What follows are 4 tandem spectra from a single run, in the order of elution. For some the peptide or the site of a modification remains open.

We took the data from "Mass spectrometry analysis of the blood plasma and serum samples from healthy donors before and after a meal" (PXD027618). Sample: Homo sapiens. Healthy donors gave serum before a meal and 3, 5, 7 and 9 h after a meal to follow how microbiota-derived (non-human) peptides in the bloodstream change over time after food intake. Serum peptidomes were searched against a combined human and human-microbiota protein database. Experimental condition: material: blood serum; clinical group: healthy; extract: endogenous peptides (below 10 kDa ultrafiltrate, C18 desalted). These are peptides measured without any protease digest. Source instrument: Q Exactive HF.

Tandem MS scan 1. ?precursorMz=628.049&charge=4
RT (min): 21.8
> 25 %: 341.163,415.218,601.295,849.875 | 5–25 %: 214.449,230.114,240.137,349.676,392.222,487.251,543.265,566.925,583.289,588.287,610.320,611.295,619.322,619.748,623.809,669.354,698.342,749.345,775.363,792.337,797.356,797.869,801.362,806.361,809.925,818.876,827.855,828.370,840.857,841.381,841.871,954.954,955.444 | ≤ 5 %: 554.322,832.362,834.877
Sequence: none found
Measured neutral mass: 2508.167 Da

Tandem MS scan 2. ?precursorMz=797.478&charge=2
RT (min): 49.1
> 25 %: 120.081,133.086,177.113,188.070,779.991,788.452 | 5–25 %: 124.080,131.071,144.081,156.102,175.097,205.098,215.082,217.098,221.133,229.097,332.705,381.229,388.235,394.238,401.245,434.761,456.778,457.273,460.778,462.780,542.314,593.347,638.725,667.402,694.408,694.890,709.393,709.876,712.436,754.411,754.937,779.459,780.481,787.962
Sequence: unidentified
Measured neutral mass: 1592.941 Da

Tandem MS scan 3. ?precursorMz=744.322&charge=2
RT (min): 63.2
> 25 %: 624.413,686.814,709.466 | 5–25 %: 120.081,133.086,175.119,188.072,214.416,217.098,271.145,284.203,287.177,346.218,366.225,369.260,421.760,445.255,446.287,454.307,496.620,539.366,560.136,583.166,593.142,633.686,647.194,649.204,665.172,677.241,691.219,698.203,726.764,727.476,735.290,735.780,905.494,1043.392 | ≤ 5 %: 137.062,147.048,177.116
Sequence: not identified
Measured neutral mass: 1486.629 Da

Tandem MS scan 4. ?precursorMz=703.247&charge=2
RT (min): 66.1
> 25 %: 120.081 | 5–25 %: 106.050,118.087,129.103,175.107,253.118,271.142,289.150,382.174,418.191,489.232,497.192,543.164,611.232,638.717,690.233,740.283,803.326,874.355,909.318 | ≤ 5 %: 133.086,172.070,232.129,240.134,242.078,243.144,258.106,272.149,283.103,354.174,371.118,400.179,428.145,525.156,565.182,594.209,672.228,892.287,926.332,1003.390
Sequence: no peptide assigned
Measured neutral mass: 1404.479 Da